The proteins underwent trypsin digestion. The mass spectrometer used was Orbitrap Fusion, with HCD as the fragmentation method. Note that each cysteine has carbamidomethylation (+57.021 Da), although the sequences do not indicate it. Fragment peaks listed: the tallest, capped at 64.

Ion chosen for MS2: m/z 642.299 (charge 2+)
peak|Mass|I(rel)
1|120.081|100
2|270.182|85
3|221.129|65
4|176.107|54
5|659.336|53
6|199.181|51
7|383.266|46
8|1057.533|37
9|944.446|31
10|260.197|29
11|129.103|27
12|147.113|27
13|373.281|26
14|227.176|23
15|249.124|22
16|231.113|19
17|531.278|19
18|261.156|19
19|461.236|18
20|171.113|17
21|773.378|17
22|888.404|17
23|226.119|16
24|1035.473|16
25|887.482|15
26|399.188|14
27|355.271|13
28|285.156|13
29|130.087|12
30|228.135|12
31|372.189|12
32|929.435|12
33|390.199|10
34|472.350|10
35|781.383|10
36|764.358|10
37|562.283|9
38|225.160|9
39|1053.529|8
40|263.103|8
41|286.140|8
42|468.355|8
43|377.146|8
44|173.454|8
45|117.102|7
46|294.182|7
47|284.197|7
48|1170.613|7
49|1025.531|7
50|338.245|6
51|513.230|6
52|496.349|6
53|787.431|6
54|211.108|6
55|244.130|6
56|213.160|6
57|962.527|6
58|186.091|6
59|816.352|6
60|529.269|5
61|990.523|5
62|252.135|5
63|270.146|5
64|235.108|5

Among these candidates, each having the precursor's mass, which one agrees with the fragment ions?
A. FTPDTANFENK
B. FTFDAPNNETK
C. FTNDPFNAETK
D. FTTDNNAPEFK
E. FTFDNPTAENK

Select E (FTFDNPTAENK). How many b and y ions match? 5 for A, 5 for B, 4 for C, 4 for D and 10 for E.

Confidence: 99%
Annotation: imm F = 120.08, y1-H2O = 129.10, y1-NH3 = 130.09, y1 = 147.11, a2 = 221.13, b2-H2O = 231.11, y2-NH3 = 244.13, b2 = 249.12, PTA-H2O internal = 252.14, y2 = 261.16, PTA internal = 270.15, y3-H2O = 372.19, FDN internal = 377.15, y3 = 390.20, PTAE internal = 399.19, y4 = 461.24, PTAEN internal = 513.23, y5 = 562.28, y6 = 659.34, y7 = 773.38, y8 = 888.40, y9 = 1035.47
Probably mixed in: IIIYSRDEFK/2 at m/z 642.35, with b2 = 227.18, y2 = 294.18, y6 = 781.38, y7 = 944.45, b8 = 990.52, y8 = 1057.53, y9 = 1170.61